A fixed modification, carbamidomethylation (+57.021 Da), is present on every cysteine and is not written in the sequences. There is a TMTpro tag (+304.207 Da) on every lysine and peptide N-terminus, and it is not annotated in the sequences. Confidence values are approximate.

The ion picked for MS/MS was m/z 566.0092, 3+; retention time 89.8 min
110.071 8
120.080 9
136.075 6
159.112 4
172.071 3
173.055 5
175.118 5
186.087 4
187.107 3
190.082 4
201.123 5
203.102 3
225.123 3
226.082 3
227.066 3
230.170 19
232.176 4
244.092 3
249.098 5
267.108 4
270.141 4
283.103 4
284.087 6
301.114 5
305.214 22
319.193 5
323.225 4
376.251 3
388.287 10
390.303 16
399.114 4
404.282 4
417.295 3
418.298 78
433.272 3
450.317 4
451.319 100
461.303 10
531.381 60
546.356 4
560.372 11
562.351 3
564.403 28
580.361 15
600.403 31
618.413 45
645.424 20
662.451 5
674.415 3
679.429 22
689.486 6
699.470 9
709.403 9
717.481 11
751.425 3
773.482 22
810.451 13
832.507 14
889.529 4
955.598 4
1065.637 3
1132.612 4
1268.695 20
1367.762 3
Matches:
#1 LINQLTEEK (confidence 99%)
Molecular formula: C63[13C]14H132N14[15N]4O23 | Precursor error: -0.4 ppm | Cleavages seen: 8 of 8 | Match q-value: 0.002 | Species: Mus musculus | Order taken from the database: none
Matched peaks:
ion	m/z
tag ion	305.214
a1	390.303
b1	418.298
y1	451.319
b2	531.381
y2-H2O	562.351
y2	580.361
b3	645.424
y3	709.403
b4	773.482
y4	810.451

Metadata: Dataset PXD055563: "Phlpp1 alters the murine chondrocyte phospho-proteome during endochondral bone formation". Sampled organism(s): Mus musculus. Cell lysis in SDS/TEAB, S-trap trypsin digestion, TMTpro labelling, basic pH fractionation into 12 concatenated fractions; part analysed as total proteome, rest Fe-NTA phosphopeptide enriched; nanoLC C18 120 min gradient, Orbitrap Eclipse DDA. Conditions of this sample: material: chondrocytes; extract: total protein (unenriched); fraction: 09. Proteolytic enzyme: trypsin.